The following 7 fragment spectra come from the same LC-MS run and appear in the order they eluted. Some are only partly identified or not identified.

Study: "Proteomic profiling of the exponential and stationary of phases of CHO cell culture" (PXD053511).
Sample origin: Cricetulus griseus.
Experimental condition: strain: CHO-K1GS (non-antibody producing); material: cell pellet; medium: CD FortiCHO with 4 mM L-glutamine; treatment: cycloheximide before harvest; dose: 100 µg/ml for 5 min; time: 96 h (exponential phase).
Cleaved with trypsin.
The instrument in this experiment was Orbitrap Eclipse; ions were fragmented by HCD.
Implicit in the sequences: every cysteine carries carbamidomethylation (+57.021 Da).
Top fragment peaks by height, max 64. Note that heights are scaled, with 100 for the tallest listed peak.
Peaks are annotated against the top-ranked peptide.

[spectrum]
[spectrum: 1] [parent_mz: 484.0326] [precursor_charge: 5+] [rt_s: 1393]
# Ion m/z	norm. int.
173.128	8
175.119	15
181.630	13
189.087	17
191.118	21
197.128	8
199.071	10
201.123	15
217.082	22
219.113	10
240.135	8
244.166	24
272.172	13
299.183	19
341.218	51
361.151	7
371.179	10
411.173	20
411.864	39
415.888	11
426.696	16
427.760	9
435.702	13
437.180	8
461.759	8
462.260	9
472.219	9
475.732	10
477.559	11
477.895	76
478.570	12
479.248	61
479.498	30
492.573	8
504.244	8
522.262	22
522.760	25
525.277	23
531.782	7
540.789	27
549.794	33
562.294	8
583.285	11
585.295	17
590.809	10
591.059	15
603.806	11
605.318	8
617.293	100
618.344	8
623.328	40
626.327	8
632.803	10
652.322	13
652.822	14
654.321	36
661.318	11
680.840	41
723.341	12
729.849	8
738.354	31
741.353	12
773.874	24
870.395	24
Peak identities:
341.218 y3
680.840 y11^2+
623.328 y10^2+
654.321 b6
549.794 y9^2+
738.354 y12^2+
540.789 y9-H2O^2+
870.395 b8
244.166 y2
773.874 y13^2+
525.277 b5
299.183 b3
426.696 b8-H2O^2+
435.702 b8^2+
741.353 b7
723.341 b7-H2O
415.888 y10^3+
371.179 b7^2+
427.760 y7^2+
626.327 a6
492.573 y12^3+
Rank 1: AARPEESEADDFEDEKQKPPK 0.99
Mods: none
Calculated monoisotopic mass: 2415.1190 Da

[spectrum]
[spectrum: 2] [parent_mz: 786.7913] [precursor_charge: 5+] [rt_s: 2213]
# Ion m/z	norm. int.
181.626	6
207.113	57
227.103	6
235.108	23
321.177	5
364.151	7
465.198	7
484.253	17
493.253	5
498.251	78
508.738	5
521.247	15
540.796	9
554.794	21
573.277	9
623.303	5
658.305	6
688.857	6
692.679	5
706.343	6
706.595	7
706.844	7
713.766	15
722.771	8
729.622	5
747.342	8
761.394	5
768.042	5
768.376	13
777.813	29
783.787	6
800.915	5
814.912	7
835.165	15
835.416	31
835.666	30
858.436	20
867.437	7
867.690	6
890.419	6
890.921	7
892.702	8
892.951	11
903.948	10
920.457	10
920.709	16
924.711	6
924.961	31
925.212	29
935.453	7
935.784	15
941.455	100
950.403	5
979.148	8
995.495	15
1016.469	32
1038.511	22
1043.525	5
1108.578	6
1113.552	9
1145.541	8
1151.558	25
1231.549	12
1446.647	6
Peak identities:
941.455 y26^3+
498.251 b9^2+
207.113 a2
1016.469 y9
1151.558 y21^2+
235.108 b2
1038.511 y19^2+
554.794 b10^2+
858.436 b8
995.495 b9
521.247 internal PASQH
768.376 y21^3+ 13C
1231.549 y11
979.148 y27^3+
890.921 y16^2+ 13C
814.912 b15^2+
364.151 b3
465.198 b4
658.305 y6
1108.578 b10
227.103 internal PE
890.419 y16^2+
1446.647 y13
768.042 y21^3+
692.679 y19^3+
321.177 y3
508.738 y9^2+
Rank 1: SFETKPPAHIPASQHPEPAKPVHSQSQPNFSSYSSK 0.90
Mods: none
Calculated monoisotopic mass: 3928.9133 Da

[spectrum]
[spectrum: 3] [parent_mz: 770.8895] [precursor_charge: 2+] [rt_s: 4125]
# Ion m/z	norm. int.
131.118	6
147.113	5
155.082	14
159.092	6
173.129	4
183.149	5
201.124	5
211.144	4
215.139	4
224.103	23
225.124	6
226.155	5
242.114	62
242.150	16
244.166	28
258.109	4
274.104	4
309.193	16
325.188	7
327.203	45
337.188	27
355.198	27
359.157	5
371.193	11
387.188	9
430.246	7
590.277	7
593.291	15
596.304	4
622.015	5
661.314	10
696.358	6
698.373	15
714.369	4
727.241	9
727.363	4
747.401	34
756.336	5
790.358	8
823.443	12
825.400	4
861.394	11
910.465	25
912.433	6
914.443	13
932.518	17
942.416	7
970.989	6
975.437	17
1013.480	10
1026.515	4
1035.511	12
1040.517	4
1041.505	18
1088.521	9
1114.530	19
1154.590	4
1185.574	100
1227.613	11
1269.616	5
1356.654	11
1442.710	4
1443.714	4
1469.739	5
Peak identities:
747.401 y7
244.166 a3
910.465 y8
1041.505 y9
387.188 b4
201.124 b2
1269.616 y11
1154.590 y10
173.129 a2
Rank 1: ISADLMYPTSISSR 0.90
Mods: none
Calculated monoisotopic mass: 1539.7603 Da
Another precursor seems to contribute: PGSLPLNAEACWPK [z=2] - y1 147.113, b2 155.082, b3 242.114, b4 355.198, y3 430.246, y4 590.277, y5 661.314, y6 790.358, y7 861.394, y8 975.437, y9 1088.521, y10 1185.574, y13 1442.710

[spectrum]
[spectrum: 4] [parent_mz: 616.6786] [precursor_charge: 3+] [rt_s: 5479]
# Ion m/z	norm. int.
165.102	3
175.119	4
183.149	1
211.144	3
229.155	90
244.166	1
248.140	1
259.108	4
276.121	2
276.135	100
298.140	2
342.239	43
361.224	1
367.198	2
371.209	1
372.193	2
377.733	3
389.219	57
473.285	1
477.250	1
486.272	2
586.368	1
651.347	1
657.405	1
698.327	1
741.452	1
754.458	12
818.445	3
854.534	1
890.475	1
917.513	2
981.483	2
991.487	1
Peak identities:
754.458 y7
175.119 y1
377.733 y7^2+
981.483 b9
586.368 y5
657.405 y6
473.285 y4
651.347 b6
Rank 1: QPTPVQLGCIPAILQGR 0.90
Mods: only the fixed ones
Calculated monoisotopic mass: 1847.0087 Da

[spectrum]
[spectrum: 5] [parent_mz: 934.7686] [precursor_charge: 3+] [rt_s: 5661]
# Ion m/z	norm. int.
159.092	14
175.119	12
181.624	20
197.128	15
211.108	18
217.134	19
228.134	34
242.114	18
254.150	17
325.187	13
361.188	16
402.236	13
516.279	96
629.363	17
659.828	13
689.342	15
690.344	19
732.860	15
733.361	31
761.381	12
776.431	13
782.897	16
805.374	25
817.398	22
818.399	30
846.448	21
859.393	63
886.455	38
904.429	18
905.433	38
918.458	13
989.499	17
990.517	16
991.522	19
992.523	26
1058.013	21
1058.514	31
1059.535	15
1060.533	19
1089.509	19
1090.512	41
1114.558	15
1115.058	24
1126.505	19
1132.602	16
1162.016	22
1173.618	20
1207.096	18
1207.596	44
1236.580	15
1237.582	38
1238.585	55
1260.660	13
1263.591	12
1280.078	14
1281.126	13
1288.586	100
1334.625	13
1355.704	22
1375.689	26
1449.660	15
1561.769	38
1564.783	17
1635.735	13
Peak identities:
228.134 b2
846.448 y7
211.108 b2-NH3
159.092 W immonium
325.187 b3
Rank 1: VQPGVAMQEDLWDADWDSHQSLFK 0.60
Another precursor seems to contribute: SGPFGQIFRPDNFVFGQSGAGNNWAK [z=3] - b3 242.114, y8 817.398, y9 904.429, b9 990.517, y11 1089.509, y12 1236.580

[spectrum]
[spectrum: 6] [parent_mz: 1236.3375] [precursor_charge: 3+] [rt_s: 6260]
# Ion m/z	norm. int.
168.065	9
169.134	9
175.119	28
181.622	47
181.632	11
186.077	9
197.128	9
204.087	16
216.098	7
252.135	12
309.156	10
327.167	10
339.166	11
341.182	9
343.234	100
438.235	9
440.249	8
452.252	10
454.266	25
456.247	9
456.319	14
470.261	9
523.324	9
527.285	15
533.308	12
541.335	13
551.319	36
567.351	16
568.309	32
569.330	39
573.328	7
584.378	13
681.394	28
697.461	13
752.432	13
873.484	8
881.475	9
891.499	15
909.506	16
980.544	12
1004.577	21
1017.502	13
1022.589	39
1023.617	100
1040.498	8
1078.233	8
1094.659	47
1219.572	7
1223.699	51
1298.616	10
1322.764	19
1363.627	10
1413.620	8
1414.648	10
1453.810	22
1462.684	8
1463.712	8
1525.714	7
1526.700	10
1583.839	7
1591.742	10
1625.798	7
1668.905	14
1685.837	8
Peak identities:
1023.617 y9
343.234 y3
1223.699 y11
1094.659 y10
569.330 b6
1022.589 b11
551.319 b6-H2O
568.309 internal PTQLQ
681.394 internal PTQLQI
454.266 internal PATAL
1453.810 y13
1004.577 b11-H2O
1322.764 y12
909.506 b10
567.351 y5-NH3
891.499 b10-H2O
527.285 internal PSTLQ
456.319 y4
1668.905 y15
697.461 y6
584.378 y5
541.335 a6
452.252 b5-H2O
327.167 internal PTQ
309.156 internal PTQ-H2O
456.247 internal PTASV
470.261 b5
169.134 internal VP-CO
341.182 internal PATA
197.128 internal VP
440.249 internal PTQL
216.098 internal SQ
Rank 1: LPTASVPATALPSTLQFSQQSQMVEAPTQLQIPVK 0.90
Mods: none
Calculated monoisotopic mass: 3705.9651 Da

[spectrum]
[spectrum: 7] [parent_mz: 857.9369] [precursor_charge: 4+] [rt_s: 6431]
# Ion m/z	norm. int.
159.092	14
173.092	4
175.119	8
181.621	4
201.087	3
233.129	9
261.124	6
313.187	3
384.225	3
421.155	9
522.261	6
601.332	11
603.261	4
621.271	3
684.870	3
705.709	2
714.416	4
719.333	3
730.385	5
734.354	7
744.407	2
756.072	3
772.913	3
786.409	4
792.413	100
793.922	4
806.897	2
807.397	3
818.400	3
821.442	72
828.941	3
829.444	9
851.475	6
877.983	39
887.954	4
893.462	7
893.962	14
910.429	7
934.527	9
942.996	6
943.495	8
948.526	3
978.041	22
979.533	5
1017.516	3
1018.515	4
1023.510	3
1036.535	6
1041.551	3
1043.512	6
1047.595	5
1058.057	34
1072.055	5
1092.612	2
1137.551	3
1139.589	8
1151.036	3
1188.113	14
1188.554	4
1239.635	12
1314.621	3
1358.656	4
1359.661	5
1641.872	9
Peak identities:
159.092 W immonium
893.962 y16^2+ 13C
1239.635 y11
943.495 y17^2+ 13C
175.119 y1
893.462 y16^2+
1043.512 y9
522.261 y9^2+
942.996 y17^2+
1359.661 b13 13C
1188.554 b11
1358.656 b13
719.333 y6
818.400 y7
313.187 b3
384.225 b4
828.941 y15^2+
Rank 1: LAQALQEDDFGVAWVEAFAKPVPQVNEAETR 0.90
Mods: none
Calculated monoisotopic mass: 3427.7048 Da